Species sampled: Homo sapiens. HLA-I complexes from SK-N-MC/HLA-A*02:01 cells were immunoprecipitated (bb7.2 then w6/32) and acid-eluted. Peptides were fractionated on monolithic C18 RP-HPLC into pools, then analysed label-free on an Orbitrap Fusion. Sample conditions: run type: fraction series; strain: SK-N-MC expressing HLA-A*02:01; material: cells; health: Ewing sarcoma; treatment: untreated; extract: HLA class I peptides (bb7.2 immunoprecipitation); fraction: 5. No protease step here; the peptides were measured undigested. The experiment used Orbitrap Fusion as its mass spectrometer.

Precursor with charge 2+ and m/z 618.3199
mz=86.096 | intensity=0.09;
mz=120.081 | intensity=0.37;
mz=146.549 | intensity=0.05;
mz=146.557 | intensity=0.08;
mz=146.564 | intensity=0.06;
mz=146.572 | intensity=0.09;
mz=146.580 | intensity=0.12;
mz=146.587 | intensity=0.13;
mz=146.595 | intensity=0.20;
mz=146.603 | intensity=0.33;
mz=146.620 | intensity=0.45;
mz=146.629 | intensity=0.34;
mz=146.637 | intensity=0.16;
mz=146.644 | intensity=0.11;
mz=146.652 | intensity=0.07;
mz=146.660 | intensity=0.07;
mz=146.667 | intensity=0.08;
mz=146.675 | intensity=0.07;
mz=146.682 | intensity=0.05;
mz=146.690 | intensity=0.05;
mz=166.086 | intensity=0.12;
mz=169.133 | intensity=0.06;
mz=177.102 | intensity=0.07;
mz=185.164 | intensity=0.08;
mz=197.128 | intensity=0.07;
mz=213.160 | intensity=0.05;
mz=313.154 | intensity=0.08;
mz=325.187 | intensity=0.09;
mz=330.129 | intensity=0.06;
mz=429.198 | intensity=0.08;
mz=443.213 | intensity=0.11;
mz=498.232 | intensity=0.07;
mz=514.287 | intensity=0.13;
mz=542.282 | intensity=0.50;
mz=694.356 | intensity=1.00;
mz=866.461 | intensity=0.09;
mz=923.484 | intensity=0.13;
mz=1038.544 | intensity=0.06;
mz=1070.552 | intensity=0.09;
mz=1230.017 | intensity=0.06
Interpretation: VLDDVPVQGFF (0.99)
PTMs: none | Formula: C59H86N12O17 | Mass error: +1.5 ppm | Bonds covered: 7 of 10 | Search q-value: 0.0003 | Measured neutral mass: 1234.625 Da | Order not shown by the fragments: V1-L2, P6-V7
Ions assigned:
166.086: y1+
313.154: y2+
498.232: y4+
694.356: y6+
213.160: b2+
443.213: b4+
542.282: b5+
866.461: b8+
923.484: b9+
1070.552: b10+
185.164: a2+
514.287: a5+
169.133: VP-CO internal
197.128: VP internal
325.187: PVQ internal
330.129: DDV internal
86.096: imm(L/I)
120.081: imm(F)